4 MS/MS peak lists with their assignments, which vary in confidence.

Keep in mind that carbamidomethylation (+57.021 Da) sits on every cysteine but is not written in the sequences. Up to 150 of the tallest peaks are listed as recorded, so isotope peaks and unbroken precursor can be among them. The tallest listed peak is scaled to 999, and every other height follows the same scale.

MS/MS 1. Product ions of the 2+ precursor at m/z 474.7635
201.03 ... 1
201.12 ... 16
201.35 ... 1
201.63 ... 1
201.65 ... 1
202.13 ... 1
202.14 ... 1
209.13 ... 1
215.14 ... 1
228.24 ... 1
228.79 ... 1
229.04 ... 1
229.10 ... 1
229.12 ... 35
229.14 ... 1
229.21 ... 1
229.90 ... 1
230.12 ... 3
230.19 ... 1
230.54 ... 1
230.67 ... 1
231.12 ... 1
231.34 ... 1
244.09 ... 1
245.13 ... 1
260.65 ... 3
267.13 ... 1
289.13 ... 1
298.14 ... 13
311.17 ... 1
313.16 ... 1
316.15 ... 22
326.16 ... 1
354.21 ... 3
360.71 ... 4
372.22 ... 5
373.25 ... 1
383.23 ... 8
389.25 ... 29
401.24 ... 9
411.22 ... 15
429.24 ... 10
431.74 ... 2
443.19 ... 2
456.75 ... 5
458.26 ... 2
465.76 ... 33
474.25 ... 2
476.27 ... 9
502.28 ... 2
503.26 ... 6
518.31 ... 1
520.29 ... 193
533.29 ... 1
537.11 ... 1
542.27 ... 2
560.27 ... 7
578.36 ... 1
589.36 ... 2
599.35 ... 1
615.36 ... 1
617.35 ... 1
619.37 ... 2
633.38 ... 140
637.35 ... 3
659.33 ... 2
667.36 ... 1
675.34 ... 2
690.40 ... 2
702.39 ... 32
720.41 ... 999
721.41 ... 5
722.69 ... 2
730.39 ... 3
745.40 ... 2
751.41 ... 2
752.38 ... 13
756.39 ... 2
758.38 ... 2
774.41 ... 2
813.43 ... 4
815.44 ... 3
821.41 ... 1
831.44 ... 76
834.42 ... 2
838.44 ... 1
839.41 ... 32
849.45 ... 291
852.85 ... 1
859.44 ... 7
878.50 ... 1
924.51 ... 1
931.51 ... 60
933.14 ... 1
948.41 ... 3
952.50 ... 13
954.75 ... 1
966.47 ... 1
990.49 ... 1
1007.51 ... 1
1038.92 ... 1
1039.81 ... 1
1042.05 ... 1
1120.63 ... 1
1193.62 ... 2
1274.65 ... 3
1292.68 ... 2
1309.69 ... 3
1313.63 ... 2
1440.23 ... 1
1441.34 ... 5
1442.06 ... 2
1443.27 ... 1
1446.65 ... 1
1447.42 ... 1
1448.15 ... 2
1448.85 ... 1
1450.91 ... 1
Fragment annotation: y2 +K[hydroxyisobutyryl]R = 389.25 | y3 +M = 520.29 | y4 +I = 633.38 | y5 +S = 720.41 | y5 2+ = 360.71 | y6 +E = 849.45 | b2 +VE = 229.12 | b3 +S = 316.15 | b4 +I = 429.24 | b5 +M = 560.27 | b6 +K[hydroxyisobutyryl] = 774.41 | y2-NH3 = 372.22 | y3-H2O = 502.28 | y3-NH3 = 503.26 | y4-H2O = 615.36 | y5-H2O = 702.39 | y6-H2O = 831.44 | b3-H2O = 298.14 | b4-H2O = 411.22 | b6-H2O = 756.39 | a2 = 201.12 | a4 = 401.24 | precursor-H2O 2+ = 465.76 | internal-IM = 245.13 | y5 isotope = 721.41
Ranking:
1) VESIMK[hydroxyisobutyryl]R	fairly high
Formula: C40H73N11O13S
Protein match: V-type proton ATPase catalytic subunit A (Atp6v1a, P50516)
Position in protein: 302-308

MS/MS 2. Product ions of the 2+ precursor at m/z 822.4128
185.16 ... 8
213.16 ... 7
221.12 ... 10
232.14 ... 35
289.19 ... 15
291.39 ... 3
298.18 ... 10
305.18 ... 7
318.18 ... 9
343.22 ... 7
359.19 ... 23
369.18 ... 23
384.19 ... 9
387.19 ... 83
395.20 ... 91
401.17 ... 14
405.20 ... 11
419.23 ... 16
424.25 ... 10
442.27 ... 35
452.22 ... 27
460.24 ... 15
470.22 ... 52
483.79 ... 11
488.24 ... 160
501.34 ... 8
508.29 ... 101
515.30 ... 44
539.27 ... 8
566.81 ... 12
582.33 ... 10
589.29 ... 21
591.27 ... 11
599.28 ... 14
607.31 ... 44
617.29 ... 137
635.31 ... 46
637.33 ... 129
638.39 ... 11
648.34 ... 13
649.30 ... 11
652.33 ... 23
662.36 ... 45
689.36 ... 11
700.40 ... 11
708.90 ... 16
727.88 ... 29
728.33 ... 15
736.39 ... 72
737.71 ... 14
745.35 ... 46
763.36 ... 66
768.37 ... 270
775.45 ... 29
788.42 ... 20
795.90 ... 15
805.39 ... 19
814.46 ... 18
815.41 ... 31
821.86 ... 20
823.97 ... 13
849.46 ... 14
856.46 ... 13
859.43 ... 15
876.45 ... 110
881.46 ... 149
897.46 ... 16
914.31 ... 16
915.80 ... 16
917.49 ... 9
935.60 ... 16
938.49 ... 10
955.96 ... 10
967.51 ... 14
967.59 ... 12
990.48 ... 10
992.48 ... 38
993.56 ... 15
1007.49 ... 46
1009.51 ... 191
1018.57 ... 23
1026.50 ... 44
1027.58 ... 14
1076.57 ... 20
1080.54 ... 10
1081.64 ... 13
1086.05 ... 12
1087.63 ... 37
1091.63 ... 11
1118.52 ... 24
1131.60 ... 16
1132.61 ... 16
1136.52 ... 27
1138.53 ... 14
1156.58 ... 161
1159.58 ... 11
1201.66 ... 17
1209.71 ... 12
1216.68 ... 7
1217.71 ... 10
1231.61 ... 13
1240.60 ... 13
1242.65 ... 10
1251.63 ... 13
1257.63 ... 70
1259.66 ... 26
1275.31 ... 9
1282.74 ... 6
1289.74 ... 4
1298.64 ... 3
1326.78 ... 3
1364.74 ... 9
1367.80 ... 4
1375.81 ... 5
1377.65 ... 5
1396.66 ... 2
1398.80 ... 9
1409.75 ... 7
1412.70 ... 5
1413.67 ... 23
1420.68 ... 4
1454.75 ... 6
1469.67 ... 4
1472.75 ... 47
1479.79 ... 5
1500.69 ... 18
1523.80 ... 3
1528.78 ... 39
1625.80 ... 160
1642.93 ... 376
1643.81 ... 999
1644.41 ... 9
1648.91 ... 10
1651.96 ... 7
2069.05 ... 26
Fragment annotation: y2 +GR = 232.14 | y3 +Y = 395.20 | y4 +L = 508.29 | y5 +E = 637.33 | y6 +M = 768.37 | y7 +L = 881.46 | y8 +Q = 1009.51 | y9 +F = 1156.58 | y10 +T = 1257.63 | y11 2+ +K[hydroxyisobutyryl] = 736.39 | y12 +G = 1528.78 | b3 +DGK[hydroxyisobutyryl] = 387.19 | b4 +T = 488.24 | b5 +F = 635.31 | b6 +Q = 763.36 | b7 +L = 876.45 | b8 +M = 1007.49 | b9 +E = 1136.52 | b11 +LY = 1412.70 | y8-NH3 = 992.48 | y10-NH3 = 1240.60 | y11-NH3 = 1454.75 | y11-NH3 2+ = 727.88 | b3-H2O = 369.18 | b4-H2O = 470.22 | b5-H2O = 617.29 | b6-H2O = 745.35 | b7-NH3 = 859.43 | b9-H2O = 1118.52 | b10-H2O = 1231.61 | a3 = 359.19 | a4 = 460.24 | a5 = 607.31 | precursor = 1643.81
Ranking:
1) DGK[hydroxyisobutyryl]TFQLMELYGR	fairly high
Formula: C73H114N18O23S

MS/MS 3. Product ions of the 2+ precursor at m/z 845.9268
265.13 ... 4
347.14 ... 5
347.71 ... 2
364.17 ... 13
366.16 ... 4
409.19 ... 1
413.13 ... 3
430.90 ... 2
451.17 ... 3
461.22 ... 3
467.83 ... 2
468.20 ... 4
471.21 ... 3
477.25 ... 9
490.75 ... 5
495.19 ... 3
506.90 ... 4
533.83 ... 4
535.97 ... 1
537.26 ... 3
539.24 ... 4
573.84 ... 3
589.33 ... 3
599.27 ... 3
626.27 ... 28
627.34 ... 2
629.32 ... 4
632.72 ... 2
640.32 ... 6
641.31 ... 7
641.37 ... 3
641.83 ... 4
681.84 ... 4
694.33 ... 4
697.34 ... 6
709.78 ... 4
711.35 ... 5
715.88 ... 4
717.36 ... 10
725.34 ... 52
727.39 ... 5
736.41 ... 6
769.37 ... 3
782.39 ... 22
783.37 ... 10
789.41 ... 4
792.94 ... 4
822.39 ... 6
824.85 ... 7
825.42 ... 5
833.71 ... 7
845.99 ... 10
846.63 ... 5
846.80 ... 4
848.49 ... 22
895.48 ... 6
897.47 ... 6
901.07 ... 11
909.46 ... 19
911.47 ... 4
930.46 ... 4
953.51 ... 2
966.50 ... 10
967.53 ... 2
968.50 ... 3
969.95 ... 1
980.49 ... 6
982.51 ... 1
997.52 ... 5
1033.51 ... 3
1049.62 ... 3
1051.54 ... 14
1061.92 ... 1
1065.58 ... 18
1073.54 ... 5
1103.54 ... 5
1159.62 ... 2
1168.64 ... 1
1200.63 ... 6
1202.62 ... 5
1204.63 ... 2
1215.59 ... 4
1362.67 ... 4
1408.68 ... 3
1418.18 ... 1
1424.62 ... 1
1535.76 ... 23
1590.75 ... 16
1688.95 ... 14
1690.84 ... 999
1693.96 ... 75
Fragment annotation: y3 +CGK = 364.17 | y4 +L = 477.25 | y5 +Y = 640.32 | y6 +A = 711.35 | y7 +A = 782.39 | y8 +L = 895.48 | y9 +A = 966.50 | y10 +V = 1065.58 | y12 +CH = 1362.67 | y12 2+ = 681.84 | y13 2+ +A = 717.36 | b6 = 626.27 | b7 +V = 725.34 | b9 +AL = 909.46 | b10 +A = 980.49 | b10 2+ = 490.75 | b11 +A = 1051.54 | y3-NH3 = 347.14 | y6-NH3 = 694.33 | a7 = 697.34 | precursor = 1690.84
Ranking:
1) GVTACHVALAAYLCGK	fairly high
Formula: C73H119N21O21S2
Protein match: Thiosulfate sulfurtransferase (Tst, P52196)
Position in protein: 251-266

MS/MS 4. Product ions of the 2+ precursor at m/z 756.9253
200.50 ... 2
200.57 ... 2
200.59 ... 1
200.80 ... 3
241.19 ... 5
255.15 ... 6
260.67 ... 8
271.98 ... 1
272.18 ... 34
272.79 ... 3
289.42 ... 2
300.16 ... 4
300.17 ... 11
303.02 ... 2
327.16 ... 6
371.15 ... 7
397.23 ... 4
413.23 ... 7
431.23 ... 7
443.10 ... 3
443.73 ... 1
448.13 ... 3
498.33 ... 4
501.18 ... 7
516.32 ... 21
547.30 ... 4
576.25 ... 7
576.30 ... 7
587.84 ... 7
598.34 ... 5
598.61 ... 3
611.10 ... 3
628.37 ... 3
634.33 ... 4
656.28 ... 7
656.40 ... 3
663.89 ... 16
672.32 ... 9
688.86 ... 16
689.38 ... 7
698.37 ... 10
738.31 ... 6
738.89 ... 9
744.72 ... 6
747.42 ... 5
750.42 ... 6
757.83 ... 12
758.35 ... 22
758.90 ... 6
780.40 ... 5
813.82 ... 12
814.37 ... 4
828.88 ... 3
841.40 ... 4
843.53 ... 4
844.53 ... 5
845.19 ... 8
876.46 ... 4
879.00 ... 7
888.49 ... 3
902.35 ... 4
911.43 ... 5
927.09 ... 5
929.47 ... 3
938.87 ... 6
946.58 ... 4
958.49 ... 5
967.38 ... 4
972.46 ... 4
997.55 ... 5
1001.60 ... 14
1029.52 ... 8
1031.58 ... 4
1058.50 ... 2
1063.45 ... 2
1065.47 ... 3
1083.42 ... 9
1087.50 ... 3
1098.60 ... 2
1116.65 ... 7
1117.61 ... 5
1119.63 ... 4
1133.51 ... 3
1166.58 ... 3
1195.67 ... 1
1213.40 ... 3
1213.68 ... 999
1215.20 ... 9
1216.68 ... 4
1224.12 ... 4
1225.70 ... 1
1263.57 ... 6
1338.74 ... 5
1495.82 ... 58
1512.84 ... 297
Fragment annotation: none made
Ranking: none found

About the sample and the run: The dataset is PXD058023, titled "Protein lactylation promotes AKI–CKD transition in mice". The biological source of the sample is Mus musculus. The digest was prepared with trypsin. Mass spectrometer: timsTOF Pro. Charge deconvolution was applied to those fragments whose charge was readable.